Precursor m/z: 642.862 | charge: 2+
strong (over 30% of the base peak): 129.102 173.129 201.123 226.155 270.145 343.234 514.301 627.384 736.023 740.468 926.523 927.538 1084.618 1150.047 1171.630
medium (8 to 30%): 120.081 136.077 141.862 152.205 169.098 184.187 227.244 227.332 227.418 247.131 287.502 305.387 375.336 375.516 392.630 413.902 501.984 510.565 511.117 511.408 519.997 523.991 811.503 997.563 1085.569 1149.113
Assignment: LSSADAILGNPKV
Probability correct: 99%
Modified residues: none
Formula: C56H97N15O19
Intensity explained: 47%
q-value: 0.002
Annotated peaks:
| m/z | ion |
|---|---|
| 627.384 | y6 |
| 926.523 | y9 |
| 1171.630 | y12 |
| 514.301 | y5 |
| 740.468 | y7 |
| 1084.618 | y11 |
| 343.234 | y3 |
| 226.155 | int PK |
| 270.145 | b3-18 |
| 201.123 | b2 |
| 173.129 | a2 |
| 811.503 | y8 |
| 997.563 | y10 |

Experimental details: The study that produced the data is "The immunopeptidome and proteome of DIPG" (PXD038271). The sample under study is from Homo sapiens. Cell pellets lysed in IGEPAL buffer; serial immunoaffinity capture (BB7.2 then W6/32); acid elution, 5 kDa filter, C18 desalting, iRT spike; nanoLC-MS/MS on Q Exactive Plus, DDA, HCD. Protease: none.